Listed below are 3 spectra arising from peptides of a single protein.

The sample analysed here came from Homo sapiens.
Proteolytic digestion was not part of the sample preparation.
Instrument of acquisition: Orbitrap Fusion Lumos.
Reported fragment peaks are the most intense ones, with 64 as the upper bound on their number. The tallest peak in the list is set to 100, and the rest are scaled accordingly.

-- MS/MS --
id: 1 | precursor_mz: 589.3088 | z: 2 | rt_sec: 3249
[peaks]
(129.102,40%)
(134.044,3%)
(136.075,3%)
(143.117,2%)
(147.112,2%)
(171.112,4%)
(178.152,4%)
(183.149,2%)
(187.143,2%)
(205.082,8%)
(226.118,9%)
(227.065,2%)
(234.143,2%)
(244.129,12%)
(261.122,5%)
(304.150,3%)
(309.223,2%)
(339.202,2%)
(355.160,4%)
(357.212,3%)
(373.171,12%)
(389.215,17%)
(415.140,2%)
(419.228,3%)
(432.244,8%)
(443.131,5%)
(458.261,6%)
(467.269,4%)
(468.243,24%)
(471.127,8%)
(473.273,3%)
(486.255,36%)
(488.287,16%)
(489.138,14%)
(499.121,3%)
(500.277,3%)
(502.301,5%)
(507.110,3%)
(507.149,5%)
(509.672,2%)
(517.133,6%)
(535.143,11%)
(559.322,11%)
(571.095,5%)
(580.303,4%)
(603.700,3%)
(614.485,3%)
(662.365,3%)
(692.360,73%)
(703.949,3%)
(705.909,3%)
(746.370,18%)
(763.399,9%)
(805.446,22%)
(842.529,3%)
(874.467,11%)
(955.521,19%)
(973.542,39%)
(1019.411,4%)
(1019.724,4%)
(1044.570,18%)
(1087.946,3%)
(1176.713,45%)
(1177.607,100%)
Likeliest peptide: [Acetyl]-SDKLPYKVAD
Match confidence: secure
Fragment matches: 1177.607 = prec, 692.360 = y6, 973.542 = b8, 486.255 = b4, 468.243 = b4-H2O, 805.446 = y7, 955.521 = b8-H2O, 746.370 = b6, 1044.570 = b9, 389.215 = internal PYK, 488.287 = internal PYKV, 373.171 = b3, 244.129 = internal DK, 559.322 = internal PYKVA, 874.467 = b7, 432.244 = y4, 205.082 = y2, 458.261 = a4, 502.301 = internal KLPY, 261.122 = internal PY, 355.160 = b3-H2O, 580.303 = prec-H2O(2+), 171.112 = internal VA, 467.269 = y8(2+), 136.075 = Y immonium, 304.150 = y3, 134.044 = y1, 357.212 = internal DKL, 227.065 = b2-H2O, 143.117 = internal VA-CO

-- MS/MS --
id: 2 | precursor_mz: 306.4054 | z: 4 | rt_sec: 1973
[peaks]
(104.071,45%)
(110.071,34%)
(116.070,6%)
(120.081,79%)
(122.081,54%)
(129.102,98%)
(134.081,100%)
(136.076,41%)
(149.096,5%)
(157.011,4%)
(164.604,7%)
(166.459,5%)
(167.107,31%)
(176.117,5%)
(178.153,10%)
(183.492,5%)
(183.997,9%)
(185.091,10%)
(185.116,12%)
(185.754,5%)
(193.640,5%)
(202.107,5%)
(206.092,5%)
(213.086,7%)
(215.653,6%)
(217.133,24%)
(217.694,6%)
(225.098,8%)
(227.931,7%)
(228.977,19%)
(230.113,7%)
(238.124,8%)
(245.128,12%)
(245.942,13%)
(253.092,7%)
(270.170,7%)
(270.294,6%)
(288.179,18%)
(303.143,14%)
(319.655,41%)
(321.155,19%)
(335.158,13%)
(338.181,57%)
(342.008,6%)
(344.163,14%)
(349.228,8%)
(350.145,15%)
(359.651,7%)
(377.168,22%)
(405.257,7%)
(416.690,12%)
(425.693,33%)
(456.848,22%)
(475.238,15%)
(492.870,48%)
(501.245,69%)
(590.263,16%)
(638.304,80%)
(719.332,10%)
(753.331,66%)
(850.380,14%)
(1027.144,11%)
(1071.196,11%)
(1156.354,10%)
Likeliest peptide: PFKPDHYRY
Match confidence: secure
Fragment matches: 638.304 = y4, 120.081 = F immonium, 501.245 = y3, 753.331 = y5, 338.181 = y2, 319.655 = y4(2+), 136.076 = Y immonium, 110.071 = H immonium, 425.693 = y6(2+), 217.133 = a2, 377.168 = y5(2+), 321.155 = y2-NH3, 350.145 = internal PDH, 850.380 = y6, 245.128 = b2, 416.690 = y6-H2O(2+), 185.091 = internal PD-CO, 225.098 = internal DH-CO, 253.092 = internal DH, 213.086 = internal PD

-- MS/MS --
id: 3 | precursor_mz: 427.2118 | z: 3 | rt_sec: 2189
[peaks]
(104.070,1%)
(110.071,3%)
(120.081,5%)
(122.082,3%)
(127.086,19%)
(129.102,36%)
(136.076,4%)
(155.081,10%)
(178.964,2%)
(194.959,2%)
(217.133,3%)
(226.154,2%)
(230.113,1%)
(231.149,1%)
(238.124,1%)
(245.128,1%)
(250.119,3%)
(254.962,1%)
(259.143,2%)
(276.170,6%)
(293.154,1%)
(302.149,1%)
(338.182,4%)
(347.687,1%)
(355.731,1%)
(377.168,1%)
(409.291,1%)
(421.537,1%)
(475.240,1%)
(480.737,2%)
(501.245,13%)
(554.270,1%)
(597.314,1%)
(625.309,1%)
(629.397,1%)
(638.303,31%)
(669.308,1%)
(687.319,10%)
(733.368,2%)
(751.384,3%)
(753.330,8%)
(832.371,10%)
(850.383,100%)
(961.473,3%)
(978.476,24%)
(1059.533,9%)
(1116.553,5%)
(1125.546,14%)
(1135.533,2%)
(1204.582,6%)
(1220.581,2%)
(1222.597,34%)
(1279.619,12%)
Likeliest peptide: GPFKPDHYRY
Match confidence: secure
Fragment matches: 850.383 = y6, 1222.597 = y9, 638.303 = y4, 978.476 = y7, 127.086 = a2, 1125.546 = y8, 501.245 = y3, 1279.619 = prec, 155.081 = b2, 832.371 = y6-H2O, 753.330 = y5, 1204.582 = y9-H2O, 276.170 = internal FK, 120.081 = F immonium, 338.182 = y2, 136.076 = Y immonium, 110.071 = H immonium, 217.133 = internal PF-CO, 480.737 = y7-H2O(2+), 226.154 = internal KP, 302.149 = b3, 421.537 = prec-NH3(3+), 377.168 = y5(2+), 554.270 = y8-H2O(2+), 669.308 = internal PDHYR, 245.128 = internal PF

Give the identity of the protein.
Adenosylhomocysteinase (AHCY, P23526).

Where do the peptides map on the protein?
SDKLPYKVAD (2-11), GPFKPDHYRY (423-432), PFKPDHYRY (424-432).

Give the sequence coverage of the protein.
5% of the sequence (20 out of 432 residues).